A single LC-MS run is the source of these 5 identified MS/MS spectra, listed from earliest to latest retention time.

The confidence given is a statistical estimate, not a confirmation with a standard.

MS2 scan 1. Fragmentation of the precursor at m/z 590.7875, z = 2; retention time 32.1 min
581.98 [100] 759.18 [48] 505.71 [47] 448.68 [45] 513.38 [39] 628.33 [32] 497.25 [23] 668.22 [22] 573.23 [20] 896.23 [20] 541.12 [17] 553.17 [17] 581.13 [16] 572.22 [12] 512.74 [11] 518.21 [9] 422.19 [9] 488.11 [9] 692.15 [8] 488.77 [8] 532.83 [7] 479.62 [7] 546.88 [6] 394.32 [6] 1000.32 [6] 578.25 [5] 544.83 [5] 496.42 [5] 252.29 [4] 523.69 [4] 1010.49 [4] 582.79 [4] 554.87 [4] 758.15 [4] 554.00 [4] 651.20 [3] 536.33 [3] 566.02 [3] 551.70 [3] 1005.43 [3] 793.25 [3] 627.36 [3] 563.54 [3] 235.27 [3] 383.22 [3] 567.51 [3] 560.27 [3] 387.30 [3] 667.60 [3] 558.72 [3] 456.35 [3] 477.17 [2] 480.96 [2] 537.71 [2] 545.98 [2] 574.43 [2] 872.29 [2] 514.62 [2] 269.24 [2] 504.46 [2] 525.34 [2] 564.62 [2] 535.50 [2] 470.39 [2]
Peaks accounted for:
- 456.35: y3 +FQR[+6.0201]
- 513.38: y4 +G
- 628.33: y5 +D
- 759.18: y6 +M
- 896.23: y7 +H
- 448.68: y7++
- 1010.49: y8 +N
- 505.71: y8++
- 541.12: y9++ +A
- 422.19: b4
- 553.17: b5 +M
- 668.22: b6 +D
- 872.29: b8 +GF
- 1000.32: b9 +Q
- 651.20: b6-NH3
- 581.98: parent-H2O++
- 554.00: b5 M+1
Leading candidate: VANHMDGFQR[+6.0201]
Assignment confidence: 0.99
Close rivals: none
Precursor error: +4.6 ppm
Cleavages seen: 9 of 9
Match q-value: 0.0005
From protein: Phosphatidylinositol-3-phosphatase SAC1 (Sacm1l, Q9EP69)
Neutral mass: 1179.560 Da

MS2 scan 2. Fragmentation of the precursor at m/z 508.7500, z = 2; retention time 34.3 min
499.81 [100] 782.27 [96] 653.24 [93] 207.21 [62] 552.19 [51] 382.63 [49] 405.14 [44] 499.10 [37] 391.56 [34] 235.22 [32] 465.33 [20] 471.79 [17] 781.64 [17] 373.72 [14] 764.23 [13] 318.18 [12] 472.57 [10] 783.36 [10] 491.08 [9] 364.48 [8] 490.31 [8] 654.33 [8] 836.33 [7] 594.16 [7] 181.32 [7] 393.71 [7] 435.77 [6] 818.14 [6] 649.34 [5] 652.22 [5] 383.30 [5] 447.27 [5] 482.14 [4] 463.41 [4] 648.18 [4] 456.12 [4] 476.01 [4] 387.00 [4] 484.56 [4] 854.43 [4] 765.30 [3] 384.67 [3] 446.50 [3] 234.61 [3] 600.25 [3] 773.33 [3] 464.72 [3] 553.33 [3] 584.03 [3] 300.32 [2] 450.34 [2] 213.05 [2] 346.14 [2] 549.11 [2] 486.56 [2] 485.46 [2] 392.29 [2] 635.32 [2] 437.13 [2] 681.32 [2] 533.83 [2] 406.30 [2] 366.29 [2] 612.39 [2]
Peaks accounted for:
- 318.18: y2 +HR[+6.0201]
- 405.14: y3 +S
- 552.19: y4 +F
- 653.24: y5 +T
- 782.27: y6 +E
- 391.56: y6++
- 235.22: b2 +SF
- 612.39: b5 +ETF
- 836.33: b7 +SH
- 635.32: y5-H2O
- 764.23: y6-H2O
- 346.14: b3-H2O
- 447.27: b4-H2O
- 594.16: b5-H2O
- 681.32: b6-H2O
- 207.21: a2
- 465.33: b4 or y7++
- 499.81: parent-H2O++
- 406.30: y3 M+1
- 553.33: y4 M+1
- 654.33: y5 M+1
- 783.36: y6 M+1
Leading candidate: SFETFSHR[+6.0201]
Assignment confidence: 0.99
Close rivals: none
Precursor error: +3.5 ppm
Cleavages seen: 6 of 7
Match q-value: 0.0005
From protein: Aldehyde dehydrogenase, dimeric NADP-preferring (Aldh3a1, P47739)
Neutral mass: 1015.485 Da

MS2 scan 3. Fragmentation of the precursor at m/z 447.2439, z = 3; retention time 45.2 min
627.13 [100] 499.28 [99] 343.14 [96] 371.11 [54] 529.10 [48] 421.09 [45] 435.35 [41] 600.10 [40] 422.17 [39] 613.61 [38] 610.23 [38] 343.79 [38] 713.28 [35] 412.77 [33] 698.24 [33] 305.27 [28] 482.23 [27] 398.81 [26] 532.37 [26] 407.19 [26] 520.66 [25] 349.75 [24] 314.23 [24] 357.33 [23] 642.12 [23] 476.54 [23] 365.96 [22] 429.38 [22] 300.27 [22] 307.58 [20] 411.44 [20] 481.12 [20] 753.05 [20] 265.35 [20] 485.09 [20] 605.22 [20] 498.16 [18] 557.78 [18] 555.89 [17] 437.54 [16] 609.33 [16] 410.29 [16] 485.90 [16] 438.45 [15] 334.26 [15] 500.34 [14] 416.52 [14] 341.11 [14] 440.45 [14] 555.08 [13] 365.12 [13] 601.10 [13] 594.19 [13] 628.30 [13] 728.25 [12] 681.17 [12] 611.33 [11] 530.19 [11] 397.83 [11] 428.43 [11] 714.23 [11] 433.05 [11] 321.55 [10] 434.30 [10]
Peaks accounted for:
- 371.11: y3 +AFK[+6.0201]
- 499.28: y4 +Q
- 627.13: y5 +Q
- 314.23: y5++
- 698.24: y6 +A
- 349.75: y6++
- 532.37: y9++ +HDI
- 613.61: y10++ +Y
- 529.10: b4
- 642.12: b5 +I
- 321.55: b5++
- 713.28: b6 +A
- 357.33: b6++
- 421.09: b7++ +Q
- 485.09: b8++ +Q
- 520.66: b9++ +A
- 594.19: b10++ +F
- 481.12: y4-H2O
- 500.34: y4 M+1
- 530.19: b4 M+1
- 628.30: y5 M+1
- 714.23: b6 M+1
Leading candidate: LYHDIAQQAFK[+6.0201]
Assignment confidence: 0.99
Close rivals: none
Precursor error: +5.3 ppm
Cleavages seen: 9 of 10
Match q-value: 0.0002
From protein: Eukaryotic translation initiation factor 3 subunit A (Eif3a, P23116)
Neutral mass: 1338.710 Da

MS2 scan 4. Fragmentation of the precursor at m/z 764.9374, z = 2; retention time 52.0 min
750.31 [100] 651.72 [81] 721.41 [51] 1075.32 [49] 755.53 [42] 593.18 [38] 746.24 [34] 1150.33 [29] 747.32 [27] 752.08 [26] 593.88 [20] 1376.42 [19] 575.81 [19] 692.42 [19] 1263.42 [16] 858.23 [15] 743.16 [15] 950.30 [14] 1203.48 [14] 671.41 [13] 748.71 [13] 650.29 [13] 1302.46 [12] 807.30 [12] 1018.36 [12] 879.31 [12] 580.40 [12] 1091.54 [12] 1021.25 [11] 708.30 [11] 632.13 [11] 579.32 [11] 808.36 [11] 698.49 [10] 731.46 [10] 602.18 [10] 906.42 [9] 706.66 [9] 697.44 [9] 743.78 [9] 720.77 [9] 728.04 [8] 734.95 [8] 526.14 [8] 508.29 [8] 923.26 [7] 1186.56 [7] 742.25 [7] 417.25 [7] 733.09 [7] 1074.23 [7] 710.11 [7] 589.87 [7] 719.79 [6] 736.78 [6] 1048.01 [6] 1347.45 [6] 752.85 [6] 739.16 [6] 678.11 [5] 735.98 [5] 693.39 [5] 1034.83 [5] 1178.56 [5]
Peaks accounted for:
- 508.29: y4
- 579.32: y5 +A
- 650.29: y6 +A
- 721.41: y7 +A
- 858.23: y8 +H
- 1018.36: y9 +C[+57.0215]
- 1075.32: y10 +G
- 1203.48: y11 +Q
- 602.18: y11++
- 1302.46: y12 +V
- 651.72: y12++
- 708.30: y13++ +L
- 879.31: b8
- 950.30: b9 +A
- 1021.25: b10 +A
- 1150.33: b11 +E
- 575.81: b11++
- 1263.42: b12 +L
- 1376.42: b13 +I
- 593.18: y11-H2O++
- 632.13: b12++ or y6-H2O
- 755.53: parent-H2O++
Leading candidate: ILVQGC[+57.0215]HAAAELIK[+6.0201]
Assignment confidence: 0.99
Close rivals: none
Precursor error: +4.2 ppm
Cleavages seen: 13 of 13
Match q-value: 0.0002
From protein: Beta-2-syntrophin (Sntb2, Q61235)
Neutral mass: 1527.860 Da

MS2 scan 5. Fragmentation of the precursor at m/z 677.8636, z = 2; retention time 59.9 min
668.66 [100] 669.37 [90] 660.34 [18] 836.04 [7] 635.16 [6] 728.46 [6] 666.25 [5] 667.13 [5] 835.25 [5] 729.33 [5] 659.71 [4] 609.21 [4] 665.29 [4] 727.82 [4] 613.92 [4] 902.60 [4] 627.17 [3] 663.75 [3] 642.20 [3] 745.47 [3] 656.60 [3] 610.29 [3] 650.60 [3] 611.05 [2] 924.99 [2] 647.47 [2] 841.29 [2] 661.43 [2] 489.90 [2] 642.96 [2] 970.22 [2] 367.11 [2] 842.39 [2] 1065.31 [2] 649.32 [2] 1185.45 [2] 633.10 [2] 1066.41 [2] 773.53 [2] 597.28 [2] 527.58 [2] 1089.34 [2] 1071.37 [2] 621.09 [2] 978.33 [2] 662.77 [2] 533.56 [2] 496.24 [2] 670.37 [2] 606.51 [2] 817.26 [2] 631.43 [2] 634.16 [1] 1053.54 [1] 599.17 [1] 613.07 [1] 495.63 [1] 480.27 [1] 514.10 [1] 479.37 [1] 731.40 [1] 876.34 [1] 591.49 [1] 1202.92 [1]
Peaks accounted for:
- 367.11: y3 +TIK[+6.0201]
- 489.90: y8++
- 627.17: b5
- 668.66: parent-H2O++
Leading candidate: EC[+57.0215]SHITFLTIK[+6.0201]
Assignment confidence: 0.95
Close rivals: none
Precursor error: +5.0 ppm
Cleavages seen: 3 of 10
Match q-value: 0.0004
From protein: Lysosomal protective protein (Ctsa, P16675)
Neutral mass: 1353.713 Da

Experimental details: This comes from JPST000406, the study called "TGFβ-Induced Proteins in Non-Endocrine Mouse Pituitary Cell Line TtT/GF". The sample originates from Mus musculus. The peptides come from proteins digested with trypsin. Measured on LTQ Orbitrap. Expect fragment mass errors of up to 0.5 m/z.